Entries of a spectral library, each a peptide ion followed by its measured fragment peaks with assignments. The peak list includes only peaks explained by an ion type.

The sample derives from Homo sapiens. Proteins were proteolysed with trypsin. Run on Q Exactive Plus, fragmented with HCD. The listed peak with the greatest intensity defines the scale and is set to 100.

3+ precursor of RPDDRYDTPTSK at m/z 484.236
112.087	10	imm R-NH3
129.102	100	y(1)-H2O+
130.086	40	y(1)-NH3+
136.076	47	imm Y
147.113	43	y(1)+
216.133	6	y(2)-H2O+
234.144	14	y(2)+
254.161	7	b(2)+
258.145	9	y(5)-H2O++
369.188	13	b(3)+
451.197	7	b(7)-NH3++
459.706	36	b(7)++
501.227	6	b(8)-H2O++
510.231	22	b(8)++
541.760	9	y(9)++
600.279	11	b(10)-H2O++
609.278	12	b(10)++
652.800	8	b(11)++
Posterior probability: 0.99

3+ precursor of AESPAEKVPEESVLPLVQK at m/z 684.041
101.071	9	imm Q
102.055	17	imm E
129.102	41	y(1)-H2O+
130.086	6	y(1)-NH3+
147.113	13	y(1)+
173.092	47	a(2)+
201.087	56	b(2)+
257.160	8	y(2)-H2O+
258.144	17	y(2)-NH3+
275.171	15	y(2)+
288.117	11	b(3)+
292.692	8	y(5)++
298.139	13	internal PAE
310.212	8	internal VLP
356.146	14	internal PEE
357.214	7	y(3)-NH3+
374.239	13	y(3)+
385.169	8	b(4)+
426.234	15	internal PAEK
438.273	8	internal PLVQ
525.303	19	internal PAEKV
584.376	100	y(5)+
619.856	6	y(11)++
697.459	34	y(6)+
796.528	8	y(7)+
812.413	11	b(8)+
881.999	6	y(16)++
883.562	14	y(8)+
1012.606	8	y(9)+
1238.699	38	y(11)+
Posterior probability: 0.99

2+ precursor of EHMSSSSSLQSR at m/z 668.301
104.053	2	imm M
110.071	19	imm H
158.092	2	y(1)-NH3+
175.119	8	y(1)+
239.113	7	a(2)+
241.111	2	internal HM-CO
245.125	2	y(2)-NH3+
249.098	95	b(2)-H2O+
262.150	6	y(2)+
267.108	87	b(2)+
269.106	9	internal HM
373.183	3	y(3)-NH3+
380.138	20	b(3)-H2O+
390.209	6	y(3)+
398.149	33	b(3)+
467.169	7	b(4)-H2O+
503.295	3	y(4)+
554.202	3	b(5)-H2O+
590.327	7	y(5)+
594.774	2	y(11)-H2O++
595.280	2	y(11)-H2O++ isotope
603.781	12	y(11)++
659.296	5	precursor-H2O++
677.357	12	y(6)+
746.381	2	y(7)-H2O+
764.389	22	y(7)+
833.410	2	y(8)-H2O+
834.402	2	y(8)-NH3+
851.420	36	y(8)+
920.441	8	y(9)-H2O+
938.452	100	y(9)+
1051.479	8	y(10)-H2O+
1069.493	100	y(10)+
Posterior probability: 0.99

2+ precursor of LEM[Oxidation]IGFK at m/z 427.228
102.055	12	imm E
120.081	100	imm F
129.102	60	y(1)-H2O+
130.086	19	y(1)-NH3+
147.112	29	y(1)+
215.138	24	a(2)+
243.132	8	b(2)+
294.181	6	y(2)+
351.202	14	y(3)+
464.286	8	y(4)+
547.324	11	y(5)-CH4SO+
611.322	10	y(5)+
676.365	17	y(6)-CH4SO+
740.363	12	y(6)+
Posterior probability: 0.99

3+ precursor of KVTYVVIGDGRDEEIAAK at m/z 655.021
101.107	4	a(1)+
102.055	8	imm E
129.102	100	y(1)-H2O+
130.086	14	y(1)-NH3+
136.076	14	imm Y
147.113	26	y(1)+
200.139	6	y(2)-H2O+
201.123	3	y(2)-NH3+
210.160	3	b(2)-H2O+
211.144	4	b(2)-NH3+
218.150	16	y(2)+
228.170	6	b(2)+
289.186	9	y(3)+
346.176	4	internal VTY-H2O
364.186	13	internal VTY
402.270	4	y(4)+
463.254	8	internal VTYV
494.756	14	y(9)++
591.352	3	b(5)+
637.319	6	y(12)++
649.348	3	precursor-NH3+++
686.854	10	y(13)++
736.392	9	y(14)++
781.398	5	b(14)++
817.922	8	y(15)++
868.446	23	y(16)++
917.977	7	y(17)++
988.510	5	y(9)+
1160.554	8	y(11)+
1273.638	6	y(12)+
1372.702	4	y(13)+
Posterior probability: 0.99